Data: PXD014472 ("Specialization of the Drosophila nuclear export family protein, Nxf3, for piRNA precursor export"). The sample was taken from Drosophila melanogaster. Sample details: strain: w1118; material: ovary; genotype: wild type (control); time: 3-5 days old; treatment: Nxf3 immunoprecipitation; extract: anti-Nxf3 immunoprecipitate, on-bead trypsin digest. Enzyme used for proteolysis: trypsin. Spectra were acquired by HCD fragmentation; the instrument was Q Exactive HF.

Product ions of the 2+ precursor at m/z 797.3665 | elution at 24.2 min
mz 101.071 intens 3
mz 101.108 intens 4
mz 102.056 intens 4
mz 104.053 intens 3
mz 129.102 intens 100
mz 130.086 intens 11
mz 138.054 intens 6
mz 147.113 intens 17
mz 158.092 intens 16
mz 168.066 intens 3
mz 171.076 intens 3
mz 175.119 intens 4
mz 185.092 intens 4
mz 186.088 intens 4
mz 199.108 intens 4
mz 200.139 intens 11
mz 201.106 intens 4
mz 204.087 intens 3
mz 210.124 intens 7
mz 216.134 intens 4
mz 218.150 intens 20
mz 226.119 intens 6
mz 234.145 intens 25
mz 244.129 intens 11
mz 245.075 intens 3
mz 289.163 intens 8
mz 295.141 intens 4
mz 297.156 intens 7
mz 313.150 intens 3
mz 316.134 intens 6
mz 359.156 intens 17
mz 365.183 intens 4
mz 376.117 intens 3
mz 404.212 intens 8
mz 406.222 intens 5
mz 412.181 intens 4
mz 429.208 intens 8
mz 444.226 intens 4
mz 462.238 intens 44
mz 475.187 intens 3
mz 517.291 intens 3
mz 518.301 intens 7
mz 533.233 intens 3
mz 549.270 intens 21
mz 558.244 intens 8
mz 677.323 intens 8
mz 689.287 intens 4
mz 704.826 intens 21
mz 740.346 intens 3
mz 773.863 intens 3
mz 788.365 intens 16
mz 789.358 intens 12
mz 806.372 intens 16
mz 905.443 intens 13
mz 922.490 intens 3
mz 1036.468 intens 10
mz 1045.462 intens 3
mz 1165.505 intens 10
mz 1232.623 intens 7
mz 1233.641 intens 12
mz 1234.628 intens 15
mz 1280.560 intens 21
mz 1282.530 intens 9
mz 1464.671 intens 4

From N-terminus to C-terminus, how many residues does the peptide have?
Length: 14 residues.

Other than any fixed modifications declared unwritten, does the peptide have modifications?
No, none.

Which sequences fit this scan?
1. NAKDEMVEQSPMSK: very high

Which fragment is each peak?
147.113: y1, 234.145: y2, 365.183: y3, 462.238: y4, 549.270: y5, 677.323: y6, 806.372: y7, 905.443: y8, 1036.468: y9, 1165.505: y10, 1280.560: y11, 704.826: y12(2+), 740.346: y13(2+), 186.088: b2, 429.208: b4, 558.244: b5, 689.287: b6, 788.365: b7, 1045.462: b9, 129.102: y1-H2O, 130.086: y1-NH3, 216.134: y2-H2O, 444.226: y4-H2O, 789.358: y7-NH3, 297.156: b3-NH3, 412.181: b4-NH3, 158.092: a2, 185.092: internal-SP, 200.139: internal-AK, 244.129: internal-KD, 245.075: internal-DE, 295.141: internal-QSP-H2O, 313.150: internal-QSP, 316.134: internal-SPM, 376.117: internal-DEM, 475.187: internal-DEMV, 101.071: imm. Q, 101.108: imm. K, 102.056: imm. E, 104.053: imm. M

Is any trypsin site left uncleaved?
Missed sites: 1, after K3.

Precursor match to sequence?
Taking 797.3660 as the calculated m/z, the error equals +0.6 ppm.